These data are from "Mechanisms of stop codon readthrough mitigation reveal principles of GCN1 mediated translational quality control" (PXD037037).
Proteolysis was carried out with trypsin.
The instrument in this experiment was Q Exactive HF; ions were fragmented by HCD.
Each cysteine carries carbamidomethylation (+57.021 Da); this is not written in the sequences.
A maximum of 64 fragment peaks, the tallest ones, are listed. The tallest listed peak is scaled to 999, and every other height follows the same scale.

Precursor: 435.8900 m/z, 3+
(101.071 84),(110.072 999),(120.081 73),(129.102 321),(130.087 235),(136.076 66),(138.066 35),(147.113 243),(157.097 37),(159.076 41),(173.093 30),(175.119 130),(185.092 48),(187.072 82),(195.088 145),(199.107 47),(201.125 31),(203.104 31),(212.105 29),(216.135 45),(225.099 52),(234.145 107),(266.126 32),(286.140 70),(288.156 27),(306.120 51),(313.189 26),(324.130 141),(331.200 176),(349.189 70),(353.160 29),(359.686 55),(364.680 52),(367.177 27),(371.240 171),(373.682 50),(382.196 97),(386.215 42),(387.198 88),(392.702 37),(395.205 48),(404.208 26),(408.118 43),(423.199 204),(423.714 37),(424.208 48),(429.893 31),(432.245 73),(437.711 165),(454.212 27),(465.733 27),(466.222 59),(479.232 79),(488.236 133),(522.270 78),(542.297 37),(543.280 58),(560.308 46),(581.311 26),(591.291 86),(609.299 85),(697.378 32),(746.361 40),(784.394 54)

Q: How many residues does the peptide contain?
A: The peptide has 12 residues.

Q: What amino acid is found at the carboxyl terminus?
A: Lysine, symbol K.

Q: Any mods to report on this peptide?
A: None to report.

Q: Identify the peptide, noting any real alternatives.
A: HGEVVSHQTPSK
Est. probability: 99%

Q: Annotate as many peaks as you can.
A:
101.071: Imm-Q
110.072: Imm-H
129.102: y1-H2O
130.087: y1-NH3
147.113: y1
157.097: y3-H2O(2+)
159.076: internal GE-CO
185.092: internal PS
187.072: internal GE
195.088: b2
199.107: internal TP
212.105: b4(2+)
216.135: y2-H2O
225.099: internal SH
234.145: y2
266.126: internal HQ
286.140: internal GEV
306.120: b3-H2O
313.189: y3-H2O
324.130: b3
331.200: y3
349.189: y6(2+)
353.160: internal SHQ
364.680: b7-H2O(2+)
373.682: b7(2+)
392.702: y7(2+)
395.205: a4
423.199: b4
432.245: y4
437.711: b8(2+)
479.232: b9-H2O(2+)
488.236: b9(2+)
522.270: b5
542.297: y5-H2O
543.280: y5-NH3
560.308: y5
591.291: b6-H2O
609.299: b6
746.361: b7
784.394: y7

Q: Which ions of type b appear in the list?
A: b2, b3, b4, b5, b6, b7, b8 and b9.

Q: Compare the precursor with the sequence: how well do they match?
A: By calculation the m/z is 435.8897, which means an error of +0.7 ppm.

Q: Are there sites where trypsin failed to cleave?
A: Zero missed sites.

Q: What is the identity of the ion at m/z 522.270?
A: The peak at m/z 522.270 comes from b5, that is, the first 5 residues (HGEVV), charge 1+.